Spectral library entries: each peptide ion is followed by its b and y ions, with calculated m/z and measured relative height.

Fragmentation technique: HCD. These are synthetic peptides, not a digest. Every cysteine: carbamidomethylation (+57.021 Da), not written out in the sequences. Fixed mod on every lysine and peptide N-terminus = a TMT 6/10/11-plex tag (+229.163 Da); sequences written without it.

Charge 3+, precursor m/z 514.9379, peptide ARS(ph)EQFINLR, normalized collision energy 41
175.1190 100 y1
229.1579 59 b2(2+)
288.2030 17 y2
301.2073 23 b1
312.6570 13 b3(2+)
377.1783 3 b4(2+)
402.2459 58 y3
441.2076 26 b5(2+)
457.3084 7 b2
514.7418 10 b6(2+)
515.3300 58 y4
662.3984 46 y5
790.4570 18 y6
919.4996 10 y7

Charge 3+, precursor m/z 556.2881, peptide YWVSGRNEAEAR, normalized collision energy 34
175.1190 99 y1
246.1561 100 y2
375.1987 4 y3
393.2336 44 b1
446.2358 22 y4
451.7256 4 y8(2+)
489.7716 10 b6(2+)
546.7930 3 b7(2+)
575.2784 8 y5
579.3129 43 b2
611.3143 18 b8(2+)
637.8154 9 y11(2+)
646.8329 8 b9(2+)
678.3813 16 b3
689.3213 28 y6
711.3542 27 b10(2+)
746.8727 9 b11(2+)
765.4133 7 b4
822.4348 6 b5

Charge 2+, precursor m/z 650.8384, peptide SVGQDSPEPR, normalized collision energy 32
175.1190 7 y1
272.1717 83 y2
317.2022 10 b1
416.2707 9 b2
473.2921 3 b3
498.2671 6 y4
585.2991 94 y5
601.3507 7 b4
700.3260 2 y6
716.3776 100 b5
803.4097 17 b6
828.3846 1 y7
885.4061 10 y8
900.4624 2 b7
984.4745 8 y9
1029.5050 70 b8

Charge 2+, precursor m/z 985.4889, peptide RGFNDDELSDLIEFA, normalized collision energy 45
237.1234 24 y2
386.2713 29 b1
443.2928 8 b2
532.2540 100 b7(2+)
588.7960 26 b8(2+)
632.3120 16 b9(2+)
689.8254 100 b10(2+)
704.4041 13 b4
819.4311 42 b5
934.4580 84 b6
1063.5006 37 b7
1378.6437 50 b10

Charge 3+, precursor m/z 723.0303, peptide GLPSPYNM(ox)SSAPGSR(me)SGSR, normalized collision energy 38
136.0730 2 Y immonium
175.1190 20 y1
287.1917 50 b1
288.6642 8 y5(2+)
319.1725 4 y3
400.2757 100 b2
406.2045 7 y4
409.2174 24 y8(2+)
444.7359 14 y9(2+)
488.2520 28 y10(2+)
497.3285 4 b3
531.7679 18 y11(2+)
584.3605 98 b4
662.3071 2 y13(2+)
792.3652 6 y15(2+)
817.4275 14 y8
835.8812 4 y16(2+)
844.4766 26 b6
884.4076 20 y17(2+)
888.4646 5 y9
975.4966 20 y10
996.9860 3 b18(2+)
1062.5287 5 y11

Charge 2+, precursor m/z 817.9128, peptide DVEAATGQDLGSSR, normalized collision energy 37
175.1190 21 y1
262.1510 5 y2
345.1971 63 b1
349.1830 3 y3
406.2045 9 y4
444.2656 22 b2
519.2885 100 y5
573.3082 47 b3
634.3155 6 y6
644.3453 36 b4
715.3824 36 b5
762.3741 3 y7
816.4301 17 b6
819.3955 10 y8
873.4515 8 b7
920.4432 13 y9
991.4803 14 y10
1001.5101 8 b8
1062.5175 24 y11
1116.5371 35 b9
1191.5601 18 y12
1229.6211 4 b10
1286.6426 3 b11
1290.6284 27 y13

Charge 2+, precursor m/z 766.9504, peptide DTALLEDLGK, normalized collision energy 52
345.1971 100 b1
376.2757 10 y1
433.2972 13 y2
446.2448 86 b2
517.2819 72 b3
546.3813 8 y3
630.3660 23 b4
661.4082 2 y4
743.4501 3 b5
872.4927 1 b6
987.5196 2 b7

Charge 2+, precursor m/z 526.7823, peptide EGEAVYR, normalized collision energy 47
175.1190 93 y1
338.1823 14 y2
359.2128 16 b1
416.2343 10 b2
437.2507 4 y3
508.2878 28 y4
545.2769 100 b3
616.3140 94 b4
694.3519 25 y6
715.3824 25 b5

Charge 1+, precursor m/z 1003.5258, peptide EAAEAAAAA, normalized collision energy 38
359.2128 49 b1
430.2499 51 b2
501.2870 49 b3
630.3297 100 b4
701.3668 74 b5
772.4039 56 b6
843.4410 27 b7
914.4781 6 b8

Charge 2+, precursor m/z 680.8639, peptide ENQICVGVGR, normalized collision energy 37
175.1190 67 y1
232.1404 19 y2
359.2128 58 b1
388.2303 32 y4
473.2557 33 b2
487.2987 22 y5
601.3143 100 b3
647.3293 44 y6
714.3984 88 b4
760.4134 33 y7
874.4290 79 b5
888.4720 24 y8
973.4974 32 b6
1002.5150 84 y9
1030.5189 71 b7
1129.5873 17 b8

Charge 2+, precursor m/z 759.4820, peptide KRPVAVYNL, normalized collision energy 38
246.1448 17 y2
409.2082 4 y3
470.3288 20 b4(2+)
505.8474 41 b5(2+)
555.3816 58 b6(2+)
587.4281 10 b1
636.9133 54 b7(2+)
693.9348 100 b8(2+)
743.5292 15 b2
775.4349 5 y7
931.5359 6 y8
1010.6875 6 b5
1109.7559 9 b6
1272.8192 6 b7

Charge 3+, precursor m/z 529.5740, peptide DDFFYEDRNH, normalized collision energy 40
156.0768 50 y1
213.6140 2 y3(2+)
270.1197 4 y2
271.1275 2 y4(2+)
345.1971 16 b1
417.1805 2 y6(2+)
426.2208 7 y3
460.2241 100 b2
541.2477 9 y4
564.2489 2 y8(2+)
607.2925 38 b3
659.3011 2 b8(2+)
670.2903 12 y5
754.3609 10 b4
833.3536 8 y6

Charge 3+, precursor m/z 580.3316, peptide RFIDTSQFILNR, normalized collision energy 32
175.1190 14 y1
193.6393 3 b1(2+)
267.1735 2 b2(2+)
289.1619 5 y2
323.7155 2 b3(2+)
381.2290 100 b4(2+)
386.2713 1 b1
402.2459 20 y3
431.7528 6 b5(2+)
475.2689 9 b6(2+)
515.3300 27 y4
539.2982 34 b7(2+)
603.8275 1 y10(2+)
612.8323 45 b8(2+)
646.4238 1 b3
662.3984 42 y5
669.3744 25 b9(2+)
725.9164 11 b10(2+)
761.4507 5 b4
782.9379 11 b11(2+)
790.4570 16 y6
862.4984 1 b5
877.4890 13 y7
949.5305 4 b6
978.5367 47 y8
1077.5890 7 b7
1093.5636 4 y9
1206.6477 2 y10
1224.6575 4 b8